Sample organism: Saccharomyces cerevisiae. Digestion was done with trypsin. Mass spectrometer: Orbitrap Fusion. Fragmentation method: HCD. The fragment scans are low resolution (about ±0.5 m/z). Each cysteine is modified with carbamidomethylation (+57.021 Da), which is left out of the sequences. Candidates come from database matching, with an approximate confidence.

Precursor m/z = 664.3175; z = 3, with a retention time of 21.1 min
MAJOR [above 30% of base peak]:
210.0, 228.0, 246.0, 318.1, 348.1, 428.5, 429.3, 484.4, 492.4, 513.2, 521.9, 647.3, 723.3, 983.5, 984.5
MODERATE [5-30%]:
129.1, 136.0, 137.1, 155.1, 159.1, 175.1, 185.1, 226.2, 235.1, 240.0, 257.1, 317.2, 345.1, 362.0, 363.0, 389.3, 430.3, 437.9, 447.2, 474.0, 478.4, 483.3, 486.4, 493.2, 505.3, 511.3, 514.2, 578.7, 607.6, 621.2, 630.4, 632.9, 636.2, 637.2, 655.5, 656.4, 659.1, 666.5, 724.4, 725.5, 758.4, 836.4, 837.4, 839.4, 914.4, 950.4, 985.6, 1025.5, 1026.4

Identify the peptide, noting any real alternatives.
QQPHHMDPAIISSSNSNK
Match probability: 99%

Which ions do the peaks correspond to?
[(129.1, "y1-H2O or b2 2+"), (240.0, "b2-NH3"), (246.0, "b4 2+"), (257.1, "b2"), (348.1, "y3"), (437.9, "b7 2+"), (486.4, "b8 2+"), (521.9, "b9 2+"), (636.2, "y6"), (723.3, "y7"), (724.4, "y7 M+1"), (836.4, "y8")]

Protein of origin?
PAB1-binding protein 1 (PBP1, P53297), residues 327 to 344.

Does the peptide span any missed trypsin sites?
Missed sites: 0.